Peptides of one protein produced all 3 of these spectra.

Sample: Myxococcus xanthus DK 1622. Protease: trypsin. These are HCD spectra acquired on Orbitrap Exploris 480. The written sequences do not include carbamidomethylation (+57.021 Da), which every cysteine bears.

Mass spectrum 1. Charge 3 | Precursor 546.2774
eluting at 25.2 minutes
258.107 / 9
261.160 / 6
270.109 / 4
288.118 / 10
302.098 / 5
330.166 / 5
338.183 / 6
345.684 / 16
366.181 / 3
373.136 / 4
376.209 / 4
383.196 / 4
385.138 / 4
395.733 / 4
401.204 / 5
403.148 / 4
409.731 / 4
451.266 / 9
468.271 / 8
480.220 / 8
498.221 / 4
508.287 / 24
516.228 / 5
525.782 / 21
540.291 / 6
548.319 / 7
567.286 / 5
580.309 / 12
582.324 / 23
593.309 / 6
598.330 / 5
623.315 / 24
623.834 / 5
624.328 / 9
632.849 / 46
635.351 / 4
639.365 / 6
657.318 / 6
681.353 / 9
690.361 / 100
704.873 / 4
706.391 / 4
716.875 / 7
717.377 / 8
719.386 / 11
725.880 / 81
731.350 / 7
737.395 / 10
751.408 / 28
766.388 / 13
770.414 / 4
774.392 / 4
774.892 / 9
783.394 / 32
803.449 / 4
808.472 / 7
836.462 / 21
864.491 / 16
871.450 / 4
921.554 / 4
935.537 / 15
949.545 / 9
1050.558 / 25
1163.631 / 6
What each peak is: 338.183 [y2], 451.266 [y3], 508.287 [y4], 623.315 [y5], 751.408 [y6], 376.209 [y6++], 864.491 [y7], 935.537 [y8], 468.271 [y8++], 1050.558 [y9], 525.782 [y9++], 1163.631 [y10], 582.324 [y10++], 632.849 [y11++], 690.361 [y12++], 725.880 [y13++], 783.394 [y14++], 258.107 [b3], 373.136 [b4], 681.353 [y12-H2O++], 716.875 [y13-H2O++], 774.392 [y14-H2O++], 270.109 [internal ADT-H2O], 288.118 [internal ADT], 302.098 [internal DAD], 330.166 [internal DTL], 401.204 [internal ADTL], 403.148 [internal DADT], 717.377 [y13-H2O++ isotope]
Possible sequences:
1. ADADTLDALKDGIYR, probability 99%

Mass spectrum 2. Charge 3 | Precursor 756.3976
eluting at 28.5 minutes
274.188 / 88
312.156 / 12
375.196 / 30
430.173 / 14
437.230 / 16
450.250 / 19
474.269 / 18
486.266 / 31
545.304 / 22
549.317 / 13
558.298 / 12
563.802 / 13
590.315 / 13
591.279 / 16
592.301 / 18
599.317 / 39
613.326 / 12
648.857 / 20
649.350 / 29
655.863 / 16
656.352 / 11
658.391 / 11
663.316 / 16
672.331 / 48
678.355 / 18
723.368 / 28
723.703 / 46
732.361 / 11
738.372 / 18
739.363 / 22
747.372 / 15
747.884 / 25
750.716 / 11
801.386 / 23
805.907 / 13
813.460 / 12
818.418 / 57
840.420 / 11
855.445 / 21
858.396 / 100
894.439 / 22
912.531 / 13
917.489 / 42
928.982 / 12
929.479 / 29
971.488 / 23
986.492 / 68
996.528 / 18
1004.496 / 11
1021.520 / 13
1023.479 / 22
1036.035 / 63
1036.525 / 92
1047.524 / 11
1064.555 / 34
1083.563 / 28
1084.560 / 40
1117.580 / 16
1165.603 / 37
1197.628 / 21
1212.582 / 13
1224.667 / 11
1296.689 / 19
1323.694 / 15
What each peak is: 274.188 [y2], 486.266 [y4], 672.331 [y6], 801.386 [y7], 858.396 [y8], 971.488 [y9], 805.907 [y15++], 855.445 [y16++], 928.982 [y17++], 986.492 [y18++], 1036.035 [y19++], 1084.560 [y20++], 723.368 [y20+++], 558.298 [b5], 813.460 [b7], 912.531 [b8], 613.326 [b11++], 1296.689 [b12], 648.857 [b12++], 818.418 [b16-NH3++], 750.716 [p-NH3+++], 312.156 [internal PVD], 723.703 [y20+++ isotope]
Possible sequences:
1. VPVDFVRVPESALGEGEPDVR, probability 90%
Likely also present: GMGTTFVCLAVGGNK [z=2] - 375.196 [y4], 474.269 [y5], 545.304 [y6], 658.391 [y7], 917.489 [y9], 1064.555 [y10], 1165.603 [y11]

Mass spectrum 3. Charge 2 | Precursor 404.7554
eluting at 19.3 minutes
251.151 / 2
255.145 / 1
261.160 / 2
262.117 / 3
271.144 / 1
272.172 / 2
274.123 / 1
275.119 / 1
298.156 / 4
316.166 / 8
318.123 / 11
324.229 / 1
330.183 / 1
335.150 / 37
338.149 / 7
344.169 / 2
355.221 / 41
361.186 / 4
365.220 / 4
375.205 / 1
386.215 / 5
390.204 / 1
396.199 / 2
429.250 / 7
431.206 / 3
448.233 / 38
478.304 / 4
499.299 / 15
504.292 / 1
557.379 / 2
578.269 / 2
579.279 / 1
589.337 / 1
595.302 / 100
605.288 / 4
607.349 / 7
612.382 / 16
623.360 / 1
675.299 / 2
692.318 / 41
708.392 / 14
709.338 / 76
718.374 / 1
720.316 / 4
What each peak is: 272.172 [y2], 386.215 [y3], 499.299 [y4], 612.382 [y5], 355.221 [y6++], 255.145 [y2-NH3]
Possible sequences:
1. VPLLNPR, probability 98%

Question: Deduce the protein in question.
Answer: Uncharacterized protein (MXAN_3383, Q1D6Z3).

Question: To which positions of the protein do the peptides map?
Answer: VPLLNPR (38-44), ADADTLDALKDGIYR (128-142), VPVDFVRVPESALGEGEPDVR (208-228).

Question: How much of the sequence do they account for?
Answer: Covered: 43 of 357 residues = 12%.